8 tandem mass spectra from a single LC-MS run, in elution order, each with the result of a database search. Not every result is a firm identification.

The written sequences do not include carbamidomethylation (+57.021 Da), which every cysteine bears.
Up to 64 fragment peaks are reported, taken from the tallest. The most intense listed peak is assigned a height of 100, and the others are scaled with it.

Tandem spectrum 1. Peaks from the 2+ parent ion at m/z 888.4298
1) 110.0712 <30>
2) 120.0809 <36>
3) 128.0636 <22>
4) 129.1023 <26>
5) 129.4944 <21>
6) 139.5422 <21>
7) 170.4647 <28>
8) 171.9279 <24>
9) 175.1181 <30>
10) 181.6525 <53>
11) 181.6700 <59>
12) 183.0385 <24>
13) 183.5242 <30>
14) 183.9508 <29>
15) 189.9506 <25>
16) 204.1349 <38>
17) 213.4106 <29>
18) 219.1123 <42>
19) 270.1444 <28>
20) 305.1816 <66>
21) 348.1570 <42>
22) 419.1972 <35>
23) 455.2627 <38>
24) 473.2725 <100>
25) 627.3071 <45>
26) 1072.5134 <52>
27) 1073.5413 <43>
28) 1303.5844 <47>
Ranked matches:
- FAEAFHATGQNQPATGK selected as M+1, 65%
- FAEAFHATGQNQ[Deamidated]PATGK, 10%
- FAEAFHATGQN[Deamidated]QPATGK, 5%
Protein match: Mycolipanoate synthase (msl3, A0A089QRB9)
Species: Mycobacterium tuberculosis
Peak assignments, assuming the first: 204.1349 -> y2 | 305.1816 -> y3 | 473.2725 -> y5 | 219.1123 -> b2 | 348.1570 -> b3 | 419.1972 -> b4 | 129.1023 -> y1-H2O | 455.2627 -> y5-H2O | 270.1444 -> internal PAT | 110.0712 -> imm. H | 120.0809 -> imm. F

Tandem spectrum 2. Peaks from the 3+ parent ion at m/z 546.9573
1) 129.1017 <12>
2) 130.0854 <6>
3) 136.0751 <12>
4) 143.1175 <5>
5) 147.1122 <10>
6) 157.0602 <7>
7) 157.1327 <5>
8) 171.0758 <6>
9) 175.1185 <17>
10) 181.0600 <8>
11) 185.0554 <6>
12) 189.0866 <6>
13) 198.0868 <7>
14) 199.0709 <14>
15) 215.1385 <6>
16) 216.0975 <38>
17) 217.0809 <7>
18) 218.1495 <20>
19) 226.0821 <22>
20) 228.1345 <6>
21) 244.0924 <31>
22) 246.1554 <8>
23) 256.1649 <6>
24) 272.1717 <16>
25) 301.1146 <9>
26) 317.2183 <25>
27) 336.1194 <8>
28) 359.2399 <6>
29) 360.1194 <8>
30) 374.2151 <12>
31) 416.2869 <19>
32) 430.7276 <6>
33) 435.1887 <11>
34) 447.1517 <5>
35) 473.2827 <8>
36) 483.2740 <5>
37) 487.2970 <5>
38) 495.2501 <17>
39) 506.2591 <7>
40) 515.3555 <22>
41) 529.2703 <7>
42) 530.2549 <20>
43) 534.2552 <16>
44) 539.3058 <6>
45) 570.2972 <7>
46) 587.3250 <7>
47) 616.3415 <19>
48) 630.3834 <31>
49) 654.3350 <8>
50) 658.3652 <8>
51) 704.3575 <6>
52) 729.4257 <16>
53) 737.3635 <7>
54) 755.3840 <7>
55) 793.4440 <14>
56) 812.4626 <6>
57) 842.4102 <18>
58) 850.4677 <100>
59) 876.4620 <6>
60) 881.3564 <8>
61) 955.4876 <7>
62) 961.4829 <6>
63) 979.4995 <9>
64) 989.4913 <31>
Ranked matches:
- VGVAATGGALSTN[Deamidated]GHAVR, 90%
Mods: deamidation on N13
Molecular formula: C68H115N23O24
Calculated mass: 1637.8485 Da
Protein match: Holliday junction branch migration complex subunit RuvA (ruvA, P9WGW3)
Species: Mycobacterium tuberculosis
Residues the ladder does not order: V1-V3, A4-A9, G14-V17
Peak assignments: 175.1185 -> y1 | 539.3058 -> y5 | 654.3350 -> y6 | 755.3840 -> y7 | 842.4102 -> y8 | 955.4876 -> y9 | 256.1649 -> b3 | 737.3635 -> y7-H2O | 129.1017 -> a2

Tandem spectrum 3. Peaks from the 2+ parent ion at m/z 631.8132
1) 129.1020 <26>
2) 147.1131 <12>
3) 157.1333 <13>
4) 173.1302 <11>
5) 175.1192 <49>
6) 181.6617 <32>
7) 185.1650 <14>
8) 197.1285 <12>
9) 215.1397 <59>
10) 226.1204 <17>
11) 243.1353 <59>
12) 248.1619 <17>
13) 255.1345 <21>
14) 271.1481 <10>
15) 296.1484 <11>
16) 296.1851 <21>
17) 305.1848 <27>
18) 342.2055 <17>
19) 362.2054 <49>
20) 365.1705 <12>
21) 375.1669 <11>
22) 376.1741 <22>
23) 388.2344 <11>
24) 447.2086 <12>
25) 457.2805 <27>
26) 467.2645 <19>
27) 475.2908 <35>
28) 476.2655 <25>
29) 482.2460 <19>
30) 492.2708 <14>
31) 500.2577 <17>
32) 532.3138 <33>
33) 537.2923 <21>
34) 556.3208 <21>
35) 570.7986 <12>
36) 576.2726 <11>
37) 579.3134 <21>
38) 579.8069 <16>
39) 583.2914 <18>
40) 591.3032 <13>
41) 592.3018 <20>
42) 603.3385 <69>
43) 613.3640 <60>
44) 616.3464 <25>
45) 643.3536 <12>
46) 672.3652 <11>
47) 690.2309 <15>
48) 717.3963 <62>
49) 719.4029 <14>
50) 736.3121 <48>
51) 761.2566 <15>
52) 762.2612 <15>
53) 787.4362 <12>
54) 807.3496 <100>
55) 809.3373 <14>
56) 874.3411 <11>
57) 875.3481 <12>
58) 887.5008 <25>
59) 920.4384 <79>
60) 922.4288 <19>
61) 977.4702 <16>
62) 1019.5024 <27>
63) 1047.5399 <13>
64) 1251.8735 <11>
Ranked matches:
- ELVIACSQADR selected as M+1, 98%
Mods: only the fixed ones
Molecular formula: C51H88N16O19S
Calculated mass: 1260.6132 Da
Protein match: HTH-type transcriptional regulator RipA (Rv3833, P96245)
Species: Mycobacterium tuberculosis
Residues the ladder does not order: E1-L2, S7-D10
Peak assignments: 175.1192 -> y1 | 576.2726 -> y5 | 736.3121 -> y6 | 807.3496 -> y7 | 920.4384 -> y8 | 1019.5024 -> y9 | 243.1353 -> b2 | 342.2055 -> b3 | 215.1397 -> a2

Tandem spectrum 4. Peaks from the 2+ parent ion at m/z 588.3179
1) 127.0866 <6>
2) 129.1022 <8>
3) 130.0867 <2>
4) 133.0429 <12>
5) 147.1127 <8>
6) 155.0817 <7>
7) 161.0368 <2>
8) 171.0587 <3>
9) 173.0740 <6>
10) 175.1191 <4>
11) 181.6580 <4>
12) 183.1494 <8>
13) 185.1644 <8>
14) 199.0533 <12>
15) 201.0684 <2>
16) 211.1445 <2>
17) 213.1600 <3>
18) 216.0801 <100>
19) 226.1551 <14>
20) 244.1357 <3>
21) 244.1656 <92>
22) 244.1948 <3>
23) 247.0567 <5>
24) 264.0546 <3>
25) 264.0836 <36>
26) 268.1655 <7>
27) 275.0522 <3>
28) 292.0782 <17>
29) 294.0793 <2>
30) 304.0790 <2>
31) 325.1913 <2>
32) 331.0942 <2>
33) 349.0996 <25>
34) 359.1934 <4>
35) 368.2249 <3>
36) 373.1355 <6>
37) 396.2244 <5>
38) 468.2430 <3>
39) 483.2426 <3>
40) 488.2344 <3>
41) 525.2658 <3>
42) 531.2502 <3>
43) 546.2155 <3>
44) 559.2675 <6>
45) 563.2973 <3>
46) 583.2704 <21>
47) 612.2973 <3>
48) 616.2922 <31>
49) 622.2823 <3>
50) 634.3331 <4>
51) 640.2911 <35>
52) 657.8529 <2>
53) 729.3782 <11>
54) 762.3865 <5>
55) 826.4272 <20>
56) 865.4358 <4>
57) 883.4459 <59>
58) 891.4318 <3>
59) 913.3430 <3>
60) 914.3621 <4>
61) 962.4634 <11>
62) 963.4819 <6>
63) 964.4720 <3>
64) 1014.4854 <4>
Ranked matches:
- LVAEQASVAMR selected as M+1, 65%
Peak assignments: 175.1191 -> y1 | 563.2973 -> y5 | 634.3331 -> y6 | 762.3865 -> y7 | 891.4318 -> y8 | 962.4634 -> y9 | 213.1600 -> b2 | 185.1644 -> a2

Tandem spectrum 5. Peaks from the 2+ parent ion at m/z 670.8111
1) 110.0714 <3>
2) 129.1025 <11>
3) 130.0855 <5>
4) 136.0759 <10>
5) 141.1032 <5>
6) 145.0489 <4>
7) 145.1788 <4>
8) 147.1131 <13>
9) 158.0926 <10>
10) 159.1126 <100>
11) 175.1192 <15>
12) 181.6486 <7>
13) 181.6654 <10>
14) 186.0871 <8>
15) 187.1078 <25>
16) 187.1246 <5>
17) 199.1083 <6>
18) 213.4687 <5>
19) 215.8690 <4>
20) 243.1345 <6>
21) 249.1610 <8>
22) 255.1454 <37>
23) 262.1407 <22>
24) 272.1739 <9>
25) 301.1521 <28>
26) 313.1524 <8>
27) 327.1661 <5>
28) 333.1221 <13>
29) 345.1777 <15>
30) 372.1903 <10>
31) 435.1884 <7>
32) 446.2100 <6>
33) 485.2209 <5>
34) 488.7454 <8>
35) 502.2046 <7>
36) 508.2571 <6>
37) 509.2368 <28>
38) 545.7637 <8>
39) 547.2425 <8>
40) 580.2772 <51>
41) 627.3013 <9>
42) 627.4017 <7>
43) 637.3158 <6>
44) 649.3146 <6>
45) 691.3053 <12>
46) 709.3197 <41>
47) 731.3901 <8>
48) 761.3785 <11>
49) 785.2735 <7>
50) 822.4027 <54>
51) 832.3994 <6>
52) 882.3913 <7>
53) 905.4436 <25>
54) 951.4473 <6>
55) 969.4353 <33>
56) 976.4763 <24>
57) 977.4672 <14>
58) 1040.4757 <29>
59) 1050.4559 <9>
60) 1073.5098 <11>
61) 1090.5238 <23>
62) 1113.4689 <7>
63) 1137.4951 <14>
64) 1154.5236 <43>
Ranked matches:
- SVNAM[Oxidation]LEAGW[Trp->Kynurenin]DK, 90%
Mods: oxidation on M5 and oxidation to kynurenine on W10
Molecular formula: C56H89N15O21S
Calculated mass: 1339.6078 Da
Protein match: Broad-specificity linear acyl-CoA dehydrogenase FadE5 (fadE5, O53666)
Species: Mycobacterium tuberculosis
Residues the ladder does not order: G9-W10
Peak assignments: 147.1131 -> y1 | 262.1407 -> y2 | 509.2368 -> y4 | 580.2772 -> y5 | 709.3197 -> y6 | 822.4027 -> y7 | 969.4353 -> y8 | 485.2209 -> y8++ | 1040.4757 -> y9 | 1154.5236 -> y10 | 627.3013 -> y11++ | 187.1078 -> b2 | 301.1521 -> b3 | 372.1903 -> b4 | 832.3994 -> b8 | 129.1025 -> y1-H2O | 130.0855 -> y1-NH3 | 435.1884 -> y3-NH3 | 691.3053 -> y6-H2O | 905.4436 -> y8-CH4SO | 976.4763 -> y9-CH4SO | 1090.5238 -> y10-CH4SO | 1137.4951 -> y10-NH3 | 502.2046 -> b5-NH3 | 159.1126 -> a2 | 158.0926 -> internal NA-CO | 186.0871 -> internal NA | 243.1345 -> internal LE | 333.1221 -> internal NAM[Oxidation] | 446.2100 -> internal NAM[Oxidation]L

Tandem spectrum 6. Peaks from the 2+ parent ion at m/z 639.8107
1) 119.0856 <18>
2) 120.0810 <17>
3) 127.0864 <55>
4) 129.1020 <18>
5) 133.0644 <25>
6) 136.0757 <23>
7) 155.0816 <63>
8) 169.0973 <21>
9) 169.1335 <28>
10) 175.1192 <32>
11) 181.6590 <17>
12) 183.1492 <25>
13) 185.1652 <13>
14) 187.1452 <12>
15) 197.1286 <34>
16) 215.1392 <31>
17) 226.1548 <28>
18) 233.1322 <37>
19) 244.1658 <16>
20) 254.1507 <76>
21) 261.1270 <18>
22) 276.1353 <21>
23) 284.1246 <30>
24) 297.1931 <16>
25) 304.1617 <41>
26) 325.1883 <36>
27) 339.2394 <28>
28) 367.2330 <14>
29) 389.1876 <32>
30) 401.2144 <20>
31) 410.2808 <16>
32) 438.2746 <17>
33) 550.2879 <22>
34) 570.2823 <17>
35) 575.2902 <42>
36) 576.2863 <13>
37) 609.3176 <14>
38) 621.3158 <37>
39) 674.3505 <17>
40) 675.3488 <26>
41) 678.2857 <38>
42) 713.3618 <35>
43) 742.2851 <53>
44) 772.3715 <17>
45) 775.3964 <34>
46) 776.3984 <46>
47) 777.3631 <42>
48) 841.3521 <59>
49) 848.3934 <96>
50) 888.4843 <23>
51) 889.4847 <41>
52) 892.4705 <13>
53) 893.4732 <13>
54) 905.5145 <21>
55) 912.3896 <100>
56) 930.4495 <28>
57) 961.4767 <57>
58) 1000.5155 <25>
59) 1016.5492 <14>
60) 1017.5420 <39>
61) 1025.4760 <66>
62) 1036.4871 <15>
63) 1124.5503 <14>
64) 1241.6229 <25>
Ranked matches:
- GPVIAVSDW[Dioxidation]M[Oxidation]R, 85%
Mods: dioxidation on W9 and oxidation on M10
Molecular formula: C55H87N15O18S
Calculated mass: 1277.6074 Da
Protein match: Pyruvate dehydrogenase E1 component (aceE, P9WIS9)
Species: Mycobacterium tuberculosis
Residues the ladder does not order: G1-P2, S7-M10
Peak assignments: 175.1192 -> y1 | 742.2851 -> y5 | 841.3521 -> y6 | 912.3896 -> y7 | 1025.4760 -> y8 | 1124.5503 -> y9 | 155.0816 -> b2 | 254.1507 -> b3 | 367.2330 -> b4 | 438.2746 -> b5 | 678.2857 -> y5-CH4SO | 848.3934 -> y7-CH4SO | 961.4767 -> y8-CH4SO | 127.0864 -> a2 | 226.1548 -> a3 | 339.2394 -> a4

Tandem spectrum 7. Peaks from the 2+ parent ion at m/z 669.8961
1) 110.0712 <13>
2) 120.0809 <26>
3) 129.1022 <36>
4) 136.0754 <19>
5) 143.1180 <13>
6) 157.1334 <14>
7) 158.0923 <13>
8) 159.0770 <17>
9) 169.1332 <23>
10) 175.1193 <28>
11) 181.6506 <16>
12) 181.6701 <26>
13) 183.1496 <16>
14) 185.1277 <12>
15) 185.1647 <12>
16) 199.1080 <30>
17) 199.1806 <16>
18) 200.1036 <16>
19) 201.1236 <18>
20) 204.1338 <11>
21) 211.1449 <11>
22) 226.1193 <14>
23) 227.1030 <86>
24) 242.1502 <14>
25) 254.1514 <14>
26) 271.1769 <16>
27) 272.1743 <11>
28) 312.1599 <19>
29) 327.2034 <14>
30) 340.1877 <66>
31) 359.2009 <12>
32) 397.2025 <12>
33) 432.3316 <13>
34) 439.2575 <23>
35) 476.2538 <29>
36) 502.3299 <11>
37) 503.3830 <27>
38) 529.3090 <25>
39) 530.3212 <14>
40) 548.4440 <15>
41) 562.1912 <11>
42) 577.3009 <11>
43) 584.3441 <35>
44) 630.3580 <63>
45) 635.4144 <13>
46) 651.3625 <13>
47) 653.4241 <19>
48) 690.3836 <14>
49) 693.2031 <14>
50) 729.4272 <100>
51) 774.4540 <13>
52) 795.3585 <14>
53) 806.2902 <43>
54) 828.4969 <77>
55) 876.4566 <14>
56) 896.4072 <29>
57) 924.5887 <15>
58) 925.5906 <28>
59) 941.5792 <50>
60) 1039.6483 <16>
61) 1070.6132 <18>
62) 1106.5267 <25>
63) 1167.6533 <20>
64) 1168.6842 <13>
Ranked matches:
- GLPELVVTGLSPR selected as M+1, 99%
Mods: none
Molecular formula: C60H104N16O18
Calculated mass: 1336.7715 Da
Protein match: DUF4262 domain-containing protein (Rv1907c, L0TAY1)
Species: Mycobacterium tuberculosis
Residues the ladder does not order: G1-L2, G9-L10
Peak assignments: 175.1193 -> y1 | 272.1743 -> y2 | 359.2009 -> y3 | 529.3090 -> y5 | 630.3580 -> y6 | 729.4272 -> y7 | 828.4969 -> y8 | 941.5792 -> y9 | 1070.6132 -> y10 | 1167.6533 -> y11 | 584.3441 -> y11++ | 397.2025 -> b4 | 158.0923 -> y1-NH3 | 143.1180 -> a2 | 340.1877 -> internal LPE | 439.2575 -> internal PELV

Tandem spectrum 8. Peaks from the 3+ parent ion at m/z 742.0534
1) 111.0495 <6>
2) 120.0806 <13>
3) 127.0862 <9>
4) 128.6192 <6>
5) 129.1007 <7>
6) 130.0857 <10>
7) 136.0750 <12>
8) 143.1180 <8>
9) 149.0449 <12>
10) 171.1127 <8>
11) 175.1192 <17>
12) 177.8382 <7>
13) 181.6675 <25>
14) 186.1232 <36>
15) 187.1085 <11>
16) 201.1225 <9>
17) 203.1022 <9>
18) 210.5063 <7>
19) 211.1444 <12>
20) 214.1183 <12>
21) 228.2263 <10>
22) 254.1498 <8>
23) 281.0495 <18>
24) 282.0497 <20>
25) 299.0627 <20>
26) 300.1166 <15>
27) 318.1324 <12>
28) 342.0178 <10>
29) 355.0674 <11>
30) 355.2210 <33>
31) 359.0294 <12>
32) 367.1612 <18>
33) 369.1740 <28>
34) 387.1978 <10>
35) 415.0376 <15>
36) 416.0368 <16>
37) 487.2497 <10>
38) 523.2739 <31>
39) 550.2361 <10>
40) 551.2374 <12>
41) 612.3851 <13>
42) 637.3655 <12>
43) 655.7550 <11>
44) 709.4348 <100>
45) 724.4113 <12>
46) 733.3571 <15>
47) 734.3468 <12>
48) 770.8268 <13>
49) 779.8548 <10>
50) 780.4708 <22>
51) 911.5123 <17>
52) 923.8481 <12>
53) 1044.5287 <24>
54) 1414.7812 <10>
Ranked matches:
- AVLGIDGSVDGGAAEMAPPNLIR selected as M+1, 90%
Mods: none
Molecular formula: C95H159N27O32S
Calculated mass: 2222.1365 Da
Protein match: NAD-specific glutamate dehydrogenase (gdh, O53203)
Species: Mycobacterium tuberculosis
Residues the ladder does not order: A1-V2, L3-E15, P19-I22
Peak assignments: 175.1192 -> y1 | 612.3851 -> y5 | 709.4348 -> y6 | 355.2210 -> y6++ | 780.4708 -> y7 | 911.5123 -> y8 | 171.1127 -> b2 | 143.1180 -> a2

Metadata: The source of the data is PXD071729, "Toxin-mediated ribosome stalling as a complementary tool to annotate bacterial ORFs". The sample was prepared from Mycobacterium tuberculosis H37Rv. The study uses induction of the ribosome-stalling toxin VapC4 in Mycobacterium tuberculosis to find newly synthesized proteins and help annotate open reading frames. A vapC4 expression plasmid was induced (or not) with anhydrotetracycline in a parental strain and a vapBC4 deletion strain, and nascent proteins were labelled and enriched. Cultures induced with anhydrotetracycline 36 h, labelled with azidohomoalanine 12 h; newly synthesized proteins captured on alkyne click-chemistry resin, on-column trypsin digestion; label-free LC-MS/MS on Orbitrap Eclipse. Protease: trypsin. The experiment used Orbitrap Eclipse as its mass spectrometer.